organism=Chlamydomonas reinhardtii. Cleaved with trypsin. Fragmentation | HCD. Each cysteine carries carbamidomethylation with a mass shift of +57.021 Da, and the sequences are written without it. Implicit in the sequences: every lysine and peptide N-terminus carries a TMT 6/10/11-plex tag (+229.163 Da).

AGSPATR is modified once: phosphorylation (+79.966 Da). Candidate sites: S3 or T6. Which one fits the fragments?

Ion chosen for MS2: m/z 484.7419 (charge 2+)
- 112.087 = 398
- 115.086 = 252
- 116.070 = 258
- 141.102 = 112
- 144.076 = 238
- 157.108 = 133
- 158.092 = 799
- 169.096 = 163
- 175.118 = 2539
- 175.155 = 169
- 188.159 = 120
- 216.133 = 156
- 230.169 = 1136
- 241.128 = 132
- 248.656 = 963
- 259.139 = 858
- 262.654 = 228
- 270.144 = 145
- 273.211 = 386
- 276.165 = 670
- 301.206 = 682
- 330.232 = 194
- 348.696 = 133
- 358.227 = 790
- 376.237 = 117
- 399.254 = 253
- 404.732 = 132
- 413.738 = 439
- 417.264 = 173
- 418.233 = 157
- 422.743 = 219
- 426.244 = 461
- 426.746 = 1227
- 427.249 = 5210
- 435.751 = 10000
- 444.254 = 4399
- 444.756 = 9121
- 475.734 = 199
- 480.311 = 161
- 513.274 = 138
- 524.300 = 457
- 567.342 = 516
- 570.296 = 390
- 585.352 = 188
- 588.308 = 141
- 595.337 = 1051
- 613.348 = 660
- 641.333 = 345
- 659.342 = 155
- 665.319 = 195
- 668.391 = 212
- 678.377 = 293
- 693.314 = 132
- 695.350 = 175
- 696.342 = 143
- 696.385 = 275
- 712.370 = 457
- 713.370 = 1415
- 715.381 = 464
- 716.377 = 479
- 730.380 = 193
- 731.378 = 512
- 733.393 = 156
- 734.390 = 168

With the modification at S3, the peptide reads AGS(ph)PATR. Putting the modification on S3 matches y2 at 276.165, y4 at 444.254 and b5 at 693.314; putting it on T6 does not.

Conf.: 0.99
Fragment annotation: immonium R-NH3 112.087 | internal-PA-CO 141.102 | y1-H2O 157.108 | y1-NH3 158.092 | internal-PA 169.096 | y1 175.118 | tag ion 230.169 | y2-NH3 259.139 | internal-PAT 270.144 | a1 273.211 | y2 276.165 | b1 301.206 | a2 330.232 | b2 358.227 | y4-H2O 426.244 | b3-H3PO4 427.249 | precursor-H3PO4++ 435.751 | y4 444.254 | precursor-H2O++ 475.734 | y5-H3PO4 513.274 | b4-H3PO4 524.300 | y6-H3PO4 570.296 | b5-H3PO4 595.337 | a5 665.319 | b5 693.314 | b6-H3PO4 696.385